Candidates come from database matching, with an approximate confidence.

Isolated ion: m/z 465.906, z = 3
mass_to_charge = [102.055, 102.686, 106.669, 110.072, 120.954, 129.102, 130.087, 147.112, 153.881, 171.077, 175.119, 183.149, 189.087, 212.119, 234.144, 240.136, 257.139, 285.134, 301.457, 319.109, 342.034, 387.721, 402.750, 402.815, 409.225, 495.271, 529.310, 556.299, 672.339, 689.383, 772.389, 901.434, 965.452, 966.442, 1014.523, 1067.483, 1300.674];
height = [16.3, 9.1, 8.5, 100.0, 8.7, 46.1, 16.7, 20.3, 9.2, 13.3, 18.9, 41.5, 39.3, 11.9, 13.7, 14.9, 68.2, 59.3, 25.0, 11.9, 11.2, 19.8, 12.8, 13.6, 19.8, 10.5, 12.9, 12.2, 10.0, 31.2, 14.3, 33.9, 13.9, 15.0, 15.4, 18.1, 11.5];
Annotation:
147.112	y1 +K
529.310	y4 +RPE
772.389	y6 +QD
901.434	y7 +E
1014.523	y8 +L
556.299	y9++ +P
285.134	b2 +HF
495.271	b4 +PL
129.102	y1-H2O
130.087	y1-NH3
257.139	a2
102.055	E immonium
110.072	H immonium
Peptide matches:
  HFPLEQDRPEK (99%)
PTMs: none
Monoisotopic mass: 1394.6943 Da
Bond coverage: 6 of 10
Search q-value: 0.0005
Residues the ladder does not order: H1-F2, Q6-D7, R8-E10

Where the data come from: The sample was sourced from Sus scrofa domesticus. enzyme=trypsin. Spectra were recorded on Q Exactive HF using HCD fragmentation.